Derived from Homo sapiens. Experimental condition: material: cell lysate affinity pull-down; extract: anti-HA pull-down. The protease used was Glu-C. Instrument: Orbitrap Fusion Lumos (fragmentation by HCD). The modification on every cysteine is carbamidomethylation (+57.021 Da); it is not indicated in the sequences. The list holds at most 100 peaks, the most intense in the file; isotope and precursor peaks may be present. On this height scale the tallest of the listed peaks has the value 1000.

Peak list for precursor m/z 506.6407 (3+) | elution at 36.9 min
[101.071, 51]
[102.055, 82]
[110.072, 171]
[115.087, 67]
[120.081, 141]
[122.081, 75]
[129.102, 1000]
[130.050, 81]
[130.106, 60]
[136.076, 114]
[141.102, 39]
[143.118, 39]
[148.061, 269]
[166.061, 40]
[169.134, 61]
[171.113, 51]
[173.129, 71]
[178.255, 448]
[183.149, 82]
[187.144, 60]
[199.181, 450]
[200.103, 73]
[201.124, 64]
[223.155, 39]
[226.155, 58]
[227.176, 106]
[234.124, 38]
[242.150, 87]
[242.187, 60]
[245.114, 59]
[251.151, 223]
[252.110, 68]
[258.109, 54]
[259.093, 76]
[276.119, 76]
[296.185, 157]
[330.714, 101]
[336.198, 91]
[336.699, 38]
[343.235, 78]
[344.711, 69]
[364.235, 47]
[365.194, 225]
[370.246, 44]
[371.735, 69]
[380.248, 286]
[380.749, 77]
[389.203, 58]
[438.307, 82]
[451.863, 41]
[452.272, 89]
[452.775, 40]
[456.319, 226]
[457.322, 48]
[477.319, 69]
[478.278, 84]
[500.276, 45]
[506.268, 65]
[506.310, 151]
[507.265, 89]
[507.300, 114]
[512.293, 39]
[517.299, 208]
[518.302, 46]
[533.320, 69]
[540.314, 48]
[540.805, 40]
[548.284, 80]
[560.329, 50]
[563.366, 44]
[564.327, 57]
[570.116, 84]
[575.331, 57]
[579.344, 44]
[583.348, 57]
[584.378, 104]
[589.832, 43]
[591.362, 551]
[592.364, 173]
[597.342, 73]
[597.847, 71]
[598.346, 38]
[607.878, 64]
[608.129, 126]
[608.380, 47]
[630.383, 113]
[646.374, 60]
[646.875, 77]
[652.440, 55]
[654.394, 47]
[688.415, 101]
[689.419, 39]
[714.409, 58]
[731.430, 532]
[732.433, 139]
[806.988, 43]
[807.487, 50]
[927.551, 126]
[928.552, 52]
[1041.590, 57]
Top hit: LILHNPVTLKLQE 0.99
PTMs: none | Elemental formula: C70H120N18O19 | Mass error: +1.7 ppm | Backbone bonds with an ion: 11 of 12 | From protein: Probable ATP-dependent RNA helicase DDX56 (DDX56, Q9NY93) | Taxon: Homo sapiens
Fragment annotation:
148.061: y1
276.119: y2
389.203: y3
517.299: y4
630.383: y5
731.430: y6
927.551: y8
1041.590: y9
589.832: y10^2+
646.374: y11^2+
227.176: b2
477.319: b4
591.362: b5
296.185: b5^2+
688.415: b6
344.711: b6^2+
130.050: y1-H2O
258.109: y2-H2O
259.093: y2-NH3
500.276: y4-NH3
714.409: y6-NH3
512.293: y9-H2O^2+
336.198: b6-NH3^2+
199.181: a2
563.366: a5
343.235: int TLK
364.235: int ILH
365.194: int LHN
370.246: int KLQ
456.319: int TLKL
478.278: int ILHN
652.440: int PVTLKL
101.071: imm. Q
102.055: imm. E
110.072: imm. H
336.699: b6-NH3^2+ 13C
457.322: int TLKL 13C
518.302: y4 13C
592.364: b5 13C
646.875: y11^2+ 13C
689.419: b6 13C
732.433: y6 13C
928.552: y8 13C